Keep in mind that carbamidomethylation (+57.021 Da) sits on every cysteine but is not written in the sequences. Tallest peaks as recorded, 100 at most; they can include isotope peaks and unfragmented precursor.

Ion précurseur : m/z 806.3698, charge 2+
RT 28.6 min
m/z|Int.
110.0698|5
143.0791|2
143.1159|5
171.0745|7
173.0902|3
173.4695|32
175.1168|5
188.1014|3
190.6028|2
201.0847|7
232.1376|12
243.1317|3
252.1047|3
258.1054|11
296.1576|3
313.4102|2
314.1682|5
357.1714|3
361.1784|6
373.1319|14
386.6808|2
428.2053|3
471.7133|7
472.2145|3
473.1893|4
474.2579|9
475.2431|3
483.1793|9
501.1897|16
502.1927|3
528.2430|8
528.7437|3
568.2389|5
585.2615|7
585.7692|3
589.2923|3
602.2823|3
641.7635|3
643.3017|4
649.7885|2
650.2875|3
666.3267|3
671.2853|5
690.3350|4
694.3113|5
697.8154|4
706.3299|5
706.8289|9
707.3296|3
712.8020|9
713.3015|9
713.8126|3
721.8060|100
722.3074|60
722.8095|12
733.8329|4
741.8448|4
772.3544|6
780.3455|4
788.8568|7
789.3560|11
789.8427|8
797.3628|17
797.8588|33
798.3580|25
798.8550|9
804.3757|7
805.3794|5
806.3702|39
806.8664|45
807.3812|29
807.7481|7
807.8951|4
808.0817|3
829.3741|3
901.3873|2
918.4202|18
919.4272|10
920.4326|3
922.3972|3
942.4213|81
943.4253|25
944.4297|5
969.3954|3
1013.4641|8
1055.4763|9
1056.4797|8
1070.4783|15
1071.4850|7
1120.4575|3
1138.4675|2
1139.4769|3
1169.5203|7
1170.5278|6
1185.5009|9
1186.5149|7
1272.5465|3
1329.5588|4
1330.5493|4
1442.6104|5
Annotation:
p++ iso1: 806.8664
p++: 806.3702
p-NH3++: 797.8588
p-NH3++ iso1: 798.3580
y8: 918.4202
p-H2O++: 797.3628
y2: 232.1376
y8 iso1: 919.4272
y4: 474.2579
y12++ iso1: 706.8289
y9: 1055.4763
p-NH3++ iso2: 798.8550
y9 iso1: 1056.4797
y9++: 528.2430
y7: 804.3757
b2: 201.0847
y10: 1169.5203
y10++: 585.2615
y10 iso1: 1170.5278
y3: 361.1784
b3: 314.1682
y12++: 706.3299
y7 iso1: 805.3794
imm. H: 110.0698
b6: 694.3113
y1: 175.1168
y6: 690.3350
y13++: 741.8448
y12-NH3++: 697.8154
a2: 173.0902
y5: 589.2923
y9++ iso1: 528.7437
y12++ iso2: 707.3296
y11++ iso1: 650.2875
b8: 922.3972
b3-H2O: 296.1576
internal LEN: 357.1714
b10-H2O: 1120.4575
y8 iso2: 920.4326
y11++: 649.7885
b10: 1138.4675
y8-NH3: 901.3873
Top candidate: EALENHNNTDIEGR (0.99)
Formula: C64H102N22O27
Theoretical neutral mass: 1610.7285 Da
Intensity explained: 37%
Cleavages seen: 13 of 13
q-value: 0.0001
Order not shown by the fragments: none

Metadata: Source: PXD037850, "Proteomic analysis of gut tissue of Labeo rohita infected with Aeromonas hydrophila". Sample from Labeo rohita. Conditions of this sample: material: intestine tissue; treatment: vehicle (PBS injection); time: 48 hours post infection. Digestion protease: trypsin. How were the spectra acquired? On Orbitrap Fusion, using HCD.